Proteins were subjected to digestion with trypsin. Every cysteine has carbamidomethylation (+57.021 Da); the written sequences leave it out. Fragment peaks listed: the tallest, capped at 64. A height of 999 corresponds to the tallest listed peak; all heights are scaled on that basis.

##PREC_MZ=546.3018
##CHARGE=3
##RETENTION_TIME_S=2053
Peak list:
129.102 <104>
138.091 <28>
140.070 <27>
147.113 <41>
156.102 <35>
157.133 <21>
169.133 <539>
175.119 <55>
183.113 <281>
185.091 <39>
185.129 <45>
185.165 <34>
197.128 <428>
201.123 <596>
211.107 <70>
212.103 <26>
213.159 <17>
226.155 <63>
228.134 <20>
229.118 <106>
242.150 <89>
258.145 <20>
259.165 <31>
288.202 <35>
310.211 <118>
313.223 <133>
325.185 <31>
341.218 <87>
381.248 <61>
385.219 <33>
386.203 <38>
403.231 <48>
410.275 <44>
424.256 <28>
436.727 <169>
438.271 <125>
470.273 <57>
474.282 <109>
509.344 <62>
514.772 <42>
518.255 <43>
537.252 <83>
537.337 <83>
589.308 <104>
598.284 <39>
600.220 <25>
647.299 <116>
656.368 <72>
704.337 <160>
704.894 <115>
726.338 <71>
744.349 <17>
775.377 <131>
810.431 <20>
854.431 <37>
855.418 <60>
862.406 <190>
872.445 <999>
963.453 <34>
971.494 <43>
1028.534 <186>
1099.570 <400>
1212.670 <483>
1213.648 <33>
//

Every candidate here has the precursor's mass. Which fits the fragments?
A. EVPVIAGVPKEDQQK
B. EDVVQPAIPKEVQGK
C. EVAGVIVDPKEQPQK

A, which is EVPVIAGVPKEDQQK.

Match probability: 0.99
Fragment annotation: 129.102 is y1-H2O | 138.091 is y2²⁺ | 147.113 is y1 | 157.133 is internal IA-CO | 169.133 is internal VP-CO | 185.129 is internal IA | 185.165 is internal VI-CO | 197.128 is internal VP | 201.123 is a2 | 211.107 is b2-H2O | 213.159 is internal VI | 226.155 is internal PK | 228.134 is internal AGV | 229.118 is b2 | 242.150 is internal IAG | 258.145 is y2-NH3 | 310.211 is internal PVI | 325.185 is internal AGVP | 341.218 is internal VIAG | 381.248 is internal PVIA | 385.219 is y3-H2O | 386.203 is y3-NH3 | 403.231 is y3 | 436.727 is y7²⁺ | 438.271 is internal PVIAG | 514.772 is y9²⁺ | 518.255 is y4 | 537.337 is internal PVIAGV | 598.284 is internal PKEDQ | 647.299 is y5 | 656.368 is y12²⁺ | 704.894 is y13²⁺ | 726.338 is internal PKEDQQ | 854.431 is y7-H2O | 855.418 is y7-NH3 | 872.445 is y7 | 1028.534 is y9 | 1099.570 is y10 | 1212.670 is y11
Likely co-fragmented peptide: QTSADDWLR (2+, m/z 546.26): 175.119 is y1 | 288.202 is y2 | 474.282 is y3 | 589.308 is y4 | 704.337 is y5 | 775.377 is y6 | 862.406 is y7 | 963.453 is y8